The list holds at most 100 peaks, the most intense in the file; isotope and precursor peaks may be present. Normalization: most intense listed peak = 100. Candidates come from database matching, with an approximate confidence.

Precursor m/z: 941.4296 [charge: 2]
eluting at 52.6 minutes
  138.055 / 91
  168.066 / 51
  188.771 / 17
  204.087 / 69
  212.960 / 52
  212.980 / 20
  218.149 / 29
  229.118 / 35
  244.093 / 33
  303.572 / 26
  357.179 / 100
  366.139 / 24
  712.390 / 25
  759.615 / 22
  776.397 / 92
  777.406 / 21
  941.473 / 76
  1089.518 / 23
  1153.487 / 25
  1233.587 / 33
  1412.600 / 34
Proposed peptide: LDQLDGSFDDPNTM(ox)VAK
Match confidence: 90%
Modified residues: oxidation on M14
Elemental formula: C79H124N20O31S
Theoretical neutral mass: 1880.8462 Da
Intensity explained: 37%
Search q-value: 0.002
Organism: Bos taurus
Neutral mass: 1880.845 Da
Residues the ladder does not order: L1-D2, D5-D10, P11-V15, A16-K17
Ions assigned: 218.149 y2, 229.118 b2, 357.179 b3, 776.397 y7, 777.406 y7 M+1, 1089.518 y10-CH4SO, 1412.600 y13

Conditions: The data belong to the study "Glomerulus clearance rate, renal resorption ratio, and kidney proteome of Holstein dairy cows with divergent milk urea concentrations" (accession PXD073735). Organism: Bos taurus. Experimental condition: strain: German Holstein; material: kidney cortex and medulla; medium: total mixed ration, 15% crude protein. Digestion of the proteins employed trypsin. MS used: Q Exactive HF.